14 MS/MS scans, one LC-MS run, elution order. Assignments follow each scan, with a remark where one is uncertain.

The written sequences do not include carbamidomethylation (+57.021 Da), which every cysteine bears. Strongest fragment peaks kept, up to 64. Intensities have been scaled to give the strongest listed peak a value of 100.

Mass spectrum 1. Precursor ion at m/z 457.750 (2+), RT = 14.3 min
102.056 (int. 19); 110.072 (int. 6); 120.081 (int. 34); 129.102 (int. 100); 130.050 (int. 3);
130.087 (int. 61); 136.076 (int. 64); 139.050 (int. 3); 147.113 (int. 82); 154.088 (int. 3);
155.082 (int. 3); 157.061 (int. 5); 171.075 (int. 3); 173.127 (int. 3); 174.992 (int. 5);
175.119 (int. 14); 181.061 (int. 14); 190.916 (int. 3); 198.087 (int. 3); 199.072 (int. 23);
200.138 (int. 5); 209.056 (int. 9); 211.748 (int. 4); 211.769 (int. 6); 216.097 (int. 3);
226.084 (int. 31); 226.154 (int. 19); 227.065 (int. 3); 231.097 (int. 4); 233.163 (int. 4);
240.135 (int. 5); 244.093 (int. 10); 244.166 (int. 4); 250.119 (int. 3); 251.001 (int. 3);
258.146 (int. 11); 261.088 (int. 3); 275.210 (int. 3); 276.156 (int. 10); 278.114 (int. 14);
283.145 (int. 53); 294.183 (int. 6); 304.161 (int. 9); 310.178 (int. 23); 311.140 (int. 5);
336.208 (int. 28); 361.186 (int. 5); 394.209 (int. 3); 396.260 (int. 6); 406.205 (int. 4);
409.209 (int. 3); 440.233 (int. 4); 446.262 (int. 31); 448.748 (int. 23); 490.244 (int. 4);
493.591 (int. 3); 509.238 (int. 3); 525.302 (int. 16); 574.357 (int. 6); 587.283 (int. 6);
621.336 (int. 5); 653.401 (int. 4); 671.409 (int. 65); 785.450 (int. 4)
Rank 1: ENPKGLEK
Confidence: 98%
Alternatives: none
Molecular formula: C39H67N11O14; Theoretical neutral mass: 913.4869 Da; Species: Clostridioides difficile
Identified fragments:
* 102.056 = a1
* 129.102 = y1-H2O
* 130.087 = y1-NH3
* 147.113 = y1
* 216.097 = a2
* 226.084 = b2-H2O
* 226.154 = internal PK
* 227.065 = b2-NH3
* 244.093 = b2
* 258.146 = y2-H2O
* 276.156 = y2
* 336.208 = y6^2
* 396.260 = internal PKGL
* 446.262 = y4
* 448.748 = precursor-H2O^2
* 509.238 = b5-NH3
* 525.302 = internal PKGLE
* 574.357 = y5
* 621.336 = b6-H2O
* 653.401 = y6-H2O
* 671.409 = y6
* 785.450 = y7

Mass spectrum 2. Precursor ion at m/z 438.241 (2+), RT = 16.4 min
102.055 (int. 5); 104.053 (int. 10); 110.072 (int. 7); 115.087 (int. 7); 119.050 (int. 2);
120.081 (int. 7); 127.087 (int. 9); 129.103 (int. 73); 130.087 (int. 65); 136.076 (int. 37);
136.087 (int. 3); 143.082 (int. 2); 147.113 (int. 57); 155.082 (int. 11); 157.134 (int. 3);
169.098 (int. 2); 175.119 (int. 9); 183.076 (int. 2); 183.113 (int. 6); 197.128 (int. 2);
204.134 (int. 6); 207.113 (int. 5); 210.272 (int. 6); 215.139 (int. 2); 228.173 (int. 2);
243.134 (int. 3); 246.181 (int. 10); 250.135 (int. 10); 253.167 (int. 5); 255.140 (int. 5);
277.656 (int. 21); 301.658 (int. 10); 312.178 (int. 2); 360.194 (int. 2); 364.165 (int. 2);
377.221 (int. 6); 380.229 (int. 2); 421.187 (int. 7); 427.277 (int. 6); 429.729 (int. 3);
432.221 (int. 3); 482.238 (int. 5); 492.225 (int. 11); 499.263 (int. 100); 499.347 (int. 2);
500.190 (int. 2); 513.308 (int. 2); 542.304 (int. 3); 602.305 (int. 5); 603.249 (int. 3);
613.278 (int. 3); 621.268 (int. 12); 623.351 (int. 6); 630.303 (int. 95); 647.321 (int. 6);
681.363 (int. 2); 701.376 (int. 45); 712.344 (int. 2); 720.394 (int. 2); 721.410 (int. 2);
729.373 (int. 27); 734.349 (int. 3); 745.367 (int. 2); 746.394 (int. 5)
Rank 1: IRNDMVK
Confidence: 50%
Alternatives: something else, probability 50%
Identified fragments:
* 104.053 = Imm-M
* 129.103 = y1-H2O
* 130.087 = y1-NH3
* 147.113 = y1
* 228.173 = y2-H2O
* 246.181 = y2
* 250.135 = b4^2
* 253.167 = b2-NH3
* 360.194 = y3-NH3
* 377.221 = y3
* 429.729 = precursor-NH3^2
* 482.238 = b4-NH3
* 499.263 = b4
* 602.305 = a5
* 613.278 = b5-NH3
* 630.303 = b5
* 701.376 = a6
* 712.344 = b6-NH3
* 729.373 = b6
* 745.367 = y6-NH3

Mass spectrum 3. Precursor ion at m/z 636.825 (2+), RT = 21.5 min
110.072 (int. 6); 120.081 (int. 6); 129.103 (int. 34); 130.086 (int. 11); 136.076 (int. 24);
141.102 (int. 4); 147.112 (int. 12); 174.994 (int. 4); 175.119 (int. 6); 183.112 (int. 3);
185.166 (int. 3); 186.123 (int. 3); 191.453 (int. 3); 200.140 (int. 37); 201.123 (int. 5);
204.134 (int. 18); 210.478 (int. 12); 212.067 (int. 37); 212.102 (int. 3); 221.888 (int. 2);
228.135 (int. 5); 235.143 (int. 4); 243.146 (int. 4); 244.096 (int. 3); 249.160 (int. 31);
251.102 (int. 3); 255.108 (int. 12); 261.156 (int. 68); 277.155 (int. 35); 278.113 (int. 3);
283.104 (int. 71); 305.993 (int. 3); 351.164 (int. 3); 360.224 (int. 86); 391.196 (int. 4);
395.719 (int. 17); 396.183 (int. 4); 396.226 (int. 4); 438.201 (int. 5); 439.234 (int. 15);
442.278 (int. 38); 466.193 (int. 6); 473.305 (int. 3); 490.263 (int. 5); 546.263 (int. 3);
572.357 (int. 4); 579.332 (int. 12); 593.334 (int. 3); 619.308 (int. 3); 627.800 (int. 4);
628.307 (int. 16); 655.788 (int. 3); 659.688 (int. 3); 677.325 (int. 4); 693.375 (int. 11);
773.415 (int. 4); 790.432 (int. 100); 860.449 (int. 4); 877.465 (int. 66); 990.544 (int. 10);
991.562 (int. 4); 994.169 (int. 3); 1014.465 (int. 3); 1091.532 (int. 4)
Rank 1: unassigned

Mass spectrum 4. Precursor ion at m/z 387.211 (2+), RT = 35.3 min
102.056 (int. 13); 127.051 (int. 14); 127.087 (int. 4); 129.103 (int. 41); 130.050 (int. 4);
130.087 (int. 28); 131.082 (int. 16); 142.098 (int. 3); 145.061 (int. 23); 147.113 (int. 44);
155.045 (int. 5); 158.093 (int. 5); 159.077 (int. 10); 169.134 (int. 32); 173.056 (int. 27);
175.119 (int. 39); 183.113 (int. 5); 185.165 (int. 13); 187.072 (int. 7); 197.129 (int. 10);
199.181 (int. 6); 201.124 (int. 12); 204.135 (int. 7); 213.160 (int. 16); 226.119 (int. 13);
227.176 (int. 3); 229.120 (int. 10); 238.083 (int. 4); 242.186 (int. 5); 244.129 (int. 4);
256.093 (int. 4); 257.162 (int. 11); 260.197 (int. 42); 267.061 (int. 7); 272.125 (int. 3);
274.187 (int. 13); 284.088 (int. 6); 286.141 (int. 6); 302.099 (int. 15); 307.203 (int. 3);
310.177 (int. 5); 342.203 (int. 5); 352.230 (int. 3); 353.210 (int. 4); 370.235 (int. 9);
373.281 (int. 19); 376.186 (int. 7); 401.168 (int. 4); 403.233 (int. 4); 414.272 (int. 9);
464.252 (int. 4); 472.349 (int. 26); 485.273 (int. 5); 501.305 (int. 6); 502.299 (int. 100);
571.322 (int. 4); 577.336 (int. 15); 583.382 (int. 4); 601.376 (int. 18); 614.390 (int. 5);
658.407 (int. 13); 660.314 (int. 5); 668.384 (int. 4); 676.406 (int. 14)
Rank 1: DGVDIVR
Confidence: 30%
Alternatives: something else, probability 70%
Identified fragments:
* 145.061 = a2
* 155.045 = b2-H2O
* 158.093 = y1-NH3
* 173.056 = b2
* 175.119 = y1
* 244.129 = a3
* 257.162 = y2-NH3
* 272.125 = b3
* 274.187 = y2
* 485.273 = y4-NH3
* 502.299 = y4
Probable second peptide in the scan: DGEVILK (2+, m/z 387.22): y1 147.113, y2 260.197, b3 302.099, y3 373.281, b4 401.168, y4 472.349

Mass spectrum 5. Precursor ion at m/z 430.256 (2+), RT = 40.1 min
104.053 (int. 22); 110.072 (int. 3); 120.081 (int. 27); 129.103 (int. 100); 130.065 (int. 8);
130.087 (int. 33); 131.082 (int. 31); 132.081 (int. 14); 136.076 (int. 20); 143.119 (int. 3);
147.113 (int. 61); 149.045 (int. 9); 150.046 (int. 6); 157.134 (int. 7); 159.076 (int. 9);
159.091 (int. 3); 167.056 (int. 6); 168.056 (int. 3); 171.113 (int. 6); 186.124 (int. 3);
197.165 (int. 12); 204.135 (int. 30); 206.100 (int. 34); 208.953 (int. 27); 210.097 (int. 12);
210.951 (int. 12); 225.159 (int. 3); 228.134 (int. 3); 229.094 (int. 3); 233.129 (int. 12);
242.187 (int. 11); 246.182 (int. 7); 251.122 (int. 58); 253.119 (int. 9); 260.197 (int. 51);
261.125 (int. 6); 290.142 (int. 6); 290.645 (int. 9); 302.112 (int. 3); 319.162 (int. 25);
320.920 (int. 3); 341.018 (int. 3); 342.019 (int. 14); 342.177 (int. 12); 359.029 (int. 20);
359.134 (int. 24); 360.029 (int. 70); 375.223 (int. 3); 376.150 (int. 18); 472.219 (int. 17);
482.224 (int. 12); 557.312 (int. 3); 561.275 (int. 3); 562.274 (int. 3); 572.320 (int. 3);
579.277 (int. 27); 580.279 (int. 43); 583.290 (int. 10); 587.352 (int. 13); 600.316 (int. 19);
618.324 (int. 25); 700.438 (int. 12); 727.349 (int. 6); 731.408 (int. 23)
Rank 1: KLGWDIK
Confidence: 85%
Alternatives: something else, probability 15%
Molecular formula: C41H66N10O10; Theoretical neutral mass: 858.4963 Da; Species: Clostridioides difficile
Identified fragments:
* 129.103 = y1-H2O
* 130.087 = y1-NH3
* 147.113 = y1
* 159.091 = Imm-W
* 225.159 = b2-NH3
* 242.187 = b2
* 260.197 = y2
* 359.134 = internal GWD
* 375.223 = y3
* 472.219 = internal LGWD
* 572.320 = a5
* 583.290 = b5-NH3
* 600.316 = b5
* 618.324 = y5
* 731.408 = y6

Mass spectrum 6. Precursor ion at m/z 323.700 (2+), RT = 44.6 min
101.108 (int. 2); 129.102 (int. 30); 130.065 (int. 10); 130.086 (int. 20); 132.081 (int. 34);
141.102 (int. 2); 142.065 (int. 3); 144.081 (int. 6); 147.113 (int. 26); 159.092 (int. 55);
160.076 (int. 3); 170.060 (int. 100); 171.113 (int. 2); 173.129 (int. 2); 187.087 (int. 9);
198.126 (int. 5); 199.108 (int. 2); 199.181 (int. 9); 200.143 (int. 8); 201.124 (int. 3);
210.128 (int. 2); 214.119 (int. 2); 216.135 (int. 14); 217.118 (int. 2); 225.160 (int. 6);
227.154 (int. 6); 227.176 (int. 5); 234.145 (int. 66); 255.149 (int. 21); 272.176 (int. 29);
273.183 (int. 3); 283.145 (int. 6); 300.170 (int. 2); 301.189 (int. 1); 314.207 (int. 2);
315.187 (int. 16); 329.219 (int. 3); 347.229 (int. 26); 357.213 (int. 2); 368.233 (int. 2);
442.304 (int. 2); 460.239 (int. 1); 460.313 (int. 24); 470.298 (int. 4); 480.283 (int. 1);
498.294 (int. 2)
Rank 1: unassigned

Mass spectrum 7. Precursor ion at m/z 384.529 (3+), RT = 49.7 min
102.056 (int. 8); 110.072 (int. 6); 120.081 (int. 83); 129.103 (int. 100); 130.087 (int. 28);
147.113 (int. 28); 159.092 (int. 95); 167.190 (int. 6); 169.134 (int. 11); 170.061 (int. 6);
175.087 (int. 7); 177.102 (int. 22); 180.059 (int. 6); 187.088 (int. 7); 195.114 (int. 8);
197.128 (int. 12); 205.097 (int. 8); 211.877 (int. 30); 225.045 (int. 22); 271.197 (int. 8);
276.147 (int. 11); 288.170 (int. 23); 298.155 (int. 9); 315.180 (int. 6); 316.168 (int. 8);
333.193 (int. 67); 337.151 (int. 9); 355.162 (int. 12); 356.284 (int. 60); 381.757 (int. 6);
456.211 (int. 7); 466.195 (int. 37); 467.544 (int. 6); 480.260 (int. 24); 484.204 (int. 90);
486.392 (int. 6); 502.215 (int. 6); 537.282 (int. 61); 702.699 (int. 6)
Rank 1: EDKELGFWK
Confidence: 98%
Alternatives: none
Molecular formula: C54H78N12O16; Theoretical neutral mass: 1150.5659 Da; Species: Clostridioides difficile
Identified fragments:
* 102.056 = a1
* 120.081 = Imm-F
* 129.103 = y1-H2O
* 130.087 = y1-NH3
* 147.113 = y1
* 159.092 = Imm-W
* 177.102 = internal GF-CO
* 187.088 = b3^2
* 205.097 = internal GF
* 315.180 = y2-H2O
* 316.168 = y2-NH3
* 333.193 = y2
* 355.162 = b3-H2O
* 480.260 = y3
* 484.204 = b4-H2O
* 502.215 = b4
* 537.282 = y4

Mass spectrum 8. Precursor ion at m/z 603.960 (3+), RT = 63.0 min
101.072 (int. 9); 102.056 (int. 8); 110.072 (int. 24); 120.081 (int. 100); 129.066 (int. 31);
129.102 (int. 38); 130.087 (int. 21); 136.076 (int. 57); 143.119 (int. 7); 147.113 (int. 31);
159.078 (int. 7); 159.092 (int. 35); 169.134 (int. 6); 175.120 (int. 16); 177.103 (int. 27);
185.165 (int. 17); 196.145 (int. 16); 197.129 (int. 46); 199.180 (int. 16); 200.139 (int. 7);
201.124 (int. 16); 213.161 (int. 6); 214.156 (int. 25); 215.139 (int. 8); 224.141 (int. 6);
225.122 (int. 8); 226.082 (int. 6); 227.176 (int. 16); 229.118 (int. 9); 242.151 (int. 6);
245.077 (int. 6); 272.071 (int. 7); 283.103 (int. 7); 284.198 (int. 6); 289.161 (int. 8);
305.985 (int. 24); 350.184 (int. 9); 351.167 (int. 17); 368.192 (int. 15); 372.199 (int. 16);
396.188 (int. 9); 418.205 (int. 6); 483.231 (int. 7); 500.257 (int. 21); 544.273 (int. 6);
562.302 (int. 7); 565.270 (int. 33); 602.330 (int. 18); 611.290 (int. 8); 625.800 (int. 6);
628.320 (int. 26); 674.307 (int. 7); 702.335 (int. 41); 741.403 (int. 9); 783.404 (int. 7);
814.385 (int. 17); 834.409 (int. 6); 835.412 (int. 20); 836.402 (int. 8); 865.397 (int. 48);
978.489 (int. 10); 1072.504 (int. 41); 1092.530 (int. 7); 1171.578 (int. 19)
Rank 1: QLGFNSANIYHFENR
Confidence: 99%
Alternatives: none
Molecular formula: C81H116N24O24; Theoretical neutral mass: 1808.8594 Da; Species: Clostridioides difficile
Identified fragments:
* 101.072 = a1
* 102.056 = Imm-E
* 110.072 = Imm-H
* 120.081 = Imm-F
* 136.076 = Imm-Y
* 175.120 = y1
* 214.156 = a2
* 224.141 = b2-H2O
* 225.122 = b2-NH3
* 242.151 = b2
* 289.161 = y2
* 418.205 = y3
* 565.270 = y4
* 625.800 = y10^2
* 674.307 = y11-NH3^2
* 702.335 = y5
* 814.385 = b8-H2O
* 865.397 = y6
* 978.489 = y7
* 1092.530 = y8

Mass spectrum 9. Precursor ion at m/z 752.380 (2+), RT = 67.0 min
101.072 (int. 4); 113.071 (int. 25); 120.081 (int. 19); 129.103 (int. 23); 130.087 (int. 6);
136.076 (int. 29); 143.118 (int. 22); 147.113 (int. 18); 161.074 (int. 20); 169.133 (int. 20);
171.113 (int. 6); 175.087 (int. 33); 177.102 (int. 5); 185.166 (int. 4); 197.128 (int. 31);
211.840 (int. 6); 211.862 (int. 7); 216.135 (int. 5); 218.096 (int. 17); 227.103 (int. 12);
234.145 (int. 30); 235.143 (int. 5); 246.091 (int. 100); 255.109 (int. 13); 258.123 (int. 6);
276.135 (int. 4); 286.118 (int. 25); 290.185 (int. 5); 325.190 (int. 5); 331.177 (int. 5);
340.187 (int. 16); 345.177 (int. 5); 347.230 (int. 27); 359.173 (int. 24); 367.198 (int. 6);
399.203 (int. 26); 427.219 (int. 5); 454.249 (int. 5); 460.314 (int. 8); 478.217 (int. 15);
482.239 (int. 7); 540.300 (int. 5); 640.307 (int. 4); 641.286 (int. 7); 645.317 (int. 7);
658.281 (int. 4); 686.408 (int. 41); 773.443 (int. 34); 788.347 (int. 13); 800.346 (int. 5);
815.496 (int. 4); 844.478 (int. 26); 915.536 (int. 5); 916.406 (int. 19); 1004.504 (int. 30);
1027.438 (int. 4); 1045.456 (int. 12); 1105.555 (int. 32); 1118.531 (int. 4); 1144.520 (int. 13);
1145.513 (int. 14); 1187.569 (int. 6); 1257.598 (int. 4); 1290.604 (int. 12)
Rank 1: unknown

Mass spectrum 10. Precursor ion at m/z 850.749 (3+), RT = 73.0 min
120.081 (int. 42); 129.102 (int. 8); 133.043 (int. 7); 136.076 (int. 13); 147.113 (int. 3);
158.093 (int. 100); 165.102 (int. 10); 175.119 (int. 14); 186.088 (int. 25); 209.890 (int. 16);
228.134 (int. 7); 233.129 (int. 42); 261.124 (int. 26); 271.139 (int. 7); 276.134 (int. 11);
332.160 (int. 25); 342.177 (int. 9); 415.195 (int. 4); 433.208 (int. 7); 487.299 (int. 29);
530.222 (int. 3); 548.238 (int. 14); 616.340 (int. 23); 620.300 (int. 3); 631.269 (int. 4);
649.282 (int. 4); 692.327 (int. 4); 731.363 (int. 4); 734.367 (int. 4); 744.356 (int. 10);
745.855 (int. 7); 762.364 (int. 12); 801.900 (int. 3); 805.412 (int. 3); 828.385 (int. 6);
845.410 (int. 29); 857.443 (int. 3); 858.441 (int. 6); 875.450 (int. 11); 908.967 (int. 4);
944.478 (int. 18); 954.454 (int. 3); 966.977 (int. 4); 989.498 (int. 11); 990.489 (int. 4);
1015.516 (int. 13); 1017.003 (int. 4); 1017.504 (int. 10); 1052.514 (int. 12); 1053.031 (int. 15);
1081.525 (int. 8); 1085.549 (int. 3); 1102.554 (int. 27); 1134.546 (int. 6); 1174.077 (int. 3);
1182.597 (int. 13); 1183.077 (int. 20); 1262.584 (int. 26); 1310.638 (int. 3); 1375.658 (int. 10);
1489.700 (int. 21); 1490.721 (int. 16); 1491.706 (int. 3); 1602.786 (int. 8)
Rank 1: unassigned

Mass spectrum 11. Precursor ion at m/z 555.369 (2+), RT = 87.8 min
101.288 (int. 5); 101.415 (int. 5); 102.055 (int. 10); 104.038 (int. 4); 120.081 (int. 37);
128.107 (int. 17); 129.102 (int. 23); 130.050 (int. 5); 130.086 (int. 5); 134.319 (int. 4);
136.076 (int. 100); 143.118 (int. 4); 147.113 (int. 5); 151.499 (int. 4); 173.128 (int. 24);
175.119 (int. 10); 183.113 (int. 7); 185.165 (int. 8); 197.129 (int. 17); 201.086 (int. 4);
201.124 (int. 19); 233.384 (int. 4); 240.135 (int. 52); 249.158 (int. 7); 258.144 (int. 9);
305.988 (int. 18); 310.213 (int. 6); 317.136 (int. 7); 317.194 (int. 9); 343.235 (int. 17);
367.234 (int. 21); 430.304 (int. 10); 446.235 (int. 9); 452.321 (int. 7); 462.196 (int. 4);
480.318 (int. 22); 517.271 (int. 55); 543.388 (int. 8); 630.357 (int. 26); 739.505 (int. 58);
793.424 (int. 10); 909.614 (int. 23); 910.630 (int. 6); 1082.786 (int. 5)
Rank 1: VTGLPVIGIIK
Confidence: 95%
Alternatives: none
Molecular formula: C53H96N12O13; Theoretical neutral mass: 1108.7220 Da; Species: Clostridioides difficile
Identified fragments:
* 129.102 = y1-H2O
* 130.086 = y1-NH3
* 147.113 = y1
* 173.128 = a2
* 183.113 = b2-H2O
* 201.124 = b2
* 240.135 = b3-H2O
* 258.144 = b3
* 310.213 = internal LPV
* 367.234 = internal GLPV
* 430.304 = y4
* 480.318 = internal PVIGI
* 543.388 = y5
* 739.505 = y7
* 909.614 = y9

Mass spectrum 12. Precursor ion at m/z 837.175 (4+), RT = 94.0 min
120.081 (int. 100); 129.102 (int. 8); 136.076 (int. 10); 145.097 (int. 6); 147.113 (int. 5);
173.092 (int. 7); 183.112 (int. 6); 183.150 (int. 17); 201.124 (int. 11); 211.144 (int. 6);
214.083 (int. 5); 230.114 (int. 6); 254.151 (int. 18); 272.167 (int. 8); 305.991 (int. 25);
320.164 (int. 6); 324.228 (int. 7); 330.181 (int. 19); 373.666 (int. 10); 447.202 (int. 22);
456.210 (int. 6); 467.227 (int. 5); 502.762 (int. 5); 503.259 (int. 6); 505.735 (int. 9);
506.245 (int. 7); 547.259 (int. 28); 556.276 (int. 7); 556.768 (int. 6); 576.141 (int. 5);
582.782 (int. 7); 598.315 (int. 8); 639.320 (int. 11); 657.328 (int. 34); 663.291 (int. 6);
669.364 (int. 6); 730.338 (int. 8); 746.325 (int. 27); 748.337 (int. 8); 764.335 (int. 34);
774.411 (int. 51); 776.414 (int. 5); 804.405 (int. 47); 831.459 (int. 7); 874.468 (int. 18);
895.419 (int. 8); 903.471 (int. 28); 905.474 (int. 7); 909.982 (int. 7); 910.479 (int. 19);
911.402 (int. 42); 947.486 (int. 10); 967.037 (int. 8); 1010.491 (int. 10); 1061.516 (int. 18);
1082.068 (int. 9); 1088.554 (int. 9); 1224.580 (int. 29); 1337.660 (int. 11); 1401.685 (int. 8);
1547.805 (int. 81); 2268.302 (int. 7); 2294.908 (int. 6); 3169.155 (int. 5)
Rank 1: none found

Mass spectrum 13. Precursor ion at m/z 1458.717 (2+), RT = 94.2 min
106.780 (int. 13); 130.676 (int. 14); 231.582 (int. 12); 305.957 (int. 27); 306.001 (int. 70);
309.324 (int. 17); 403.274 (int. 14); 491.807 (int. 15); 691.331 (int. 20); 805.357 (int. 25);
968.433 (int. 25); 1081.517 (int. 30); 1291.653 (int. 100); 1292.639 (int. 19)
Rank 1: CASTATFVTAGSSLASLPILYNGTEEQK
Confidence: 60%
Alternatives: something else, probability 40%
Identified fragments:
* 691.331 = y6
* 968.433 = y8
* 1081.517 = y9
* 1291.653 = y11

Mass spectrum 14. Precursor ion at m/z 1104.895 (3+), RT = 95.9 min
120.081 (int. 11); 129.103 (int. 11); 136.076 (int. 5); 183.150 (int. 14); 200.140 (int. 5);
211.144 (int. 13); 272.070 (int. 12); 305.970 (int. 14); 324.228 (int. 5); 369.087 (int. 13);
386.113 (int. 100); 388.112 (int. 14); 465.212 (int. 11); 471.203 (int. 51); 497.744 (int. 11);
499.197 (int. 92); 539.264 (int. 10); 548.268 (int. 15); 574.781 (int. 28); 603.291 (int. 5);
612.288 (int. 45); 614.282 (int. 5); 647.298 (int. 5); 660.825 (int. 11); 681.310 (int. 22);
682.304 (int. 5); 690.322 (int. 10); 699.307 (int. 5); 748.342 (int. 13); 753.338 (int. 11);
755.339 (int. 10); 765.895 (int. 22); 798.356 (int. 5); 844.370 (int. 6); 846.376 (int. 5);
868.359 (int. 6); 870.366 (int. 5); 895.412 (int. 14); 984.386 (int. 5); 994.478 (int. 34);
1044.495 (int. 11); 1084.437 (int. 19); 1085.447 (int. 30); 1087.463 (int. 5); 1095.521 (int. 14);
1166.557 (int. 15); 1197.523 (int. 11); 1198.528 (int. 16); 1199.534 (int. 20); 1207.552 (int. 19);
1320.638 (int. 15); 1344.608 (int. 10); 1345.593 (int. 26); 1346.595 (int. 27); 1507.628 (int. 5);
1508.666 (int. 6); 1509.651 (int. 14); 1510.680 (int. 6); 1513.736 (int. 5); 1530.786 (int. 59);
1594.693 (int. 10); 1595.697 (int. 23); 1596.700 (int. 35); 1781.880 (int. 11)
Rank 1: no peptide assigned

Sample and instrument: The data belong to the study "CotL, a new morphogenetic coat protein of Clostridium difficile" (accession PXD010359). Sample: Clostridioides difficile 630. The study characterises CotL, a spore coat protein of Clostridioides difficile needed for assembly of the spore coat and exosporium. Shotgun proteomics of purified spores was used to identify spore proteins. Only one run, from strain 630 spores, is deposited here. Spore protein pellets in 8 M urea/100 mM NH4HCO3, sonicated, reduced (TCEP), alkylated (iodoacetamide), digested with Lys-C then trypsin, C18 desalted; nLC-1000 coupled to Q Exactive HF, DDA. Conditions of this sample: strain: 630; material: spores; extract: total spore proteins, urea 8 M. Proteolysis: trypsin. Tandem mass spectra were obtained on Q Exactive HF by means of HCD fragmentation.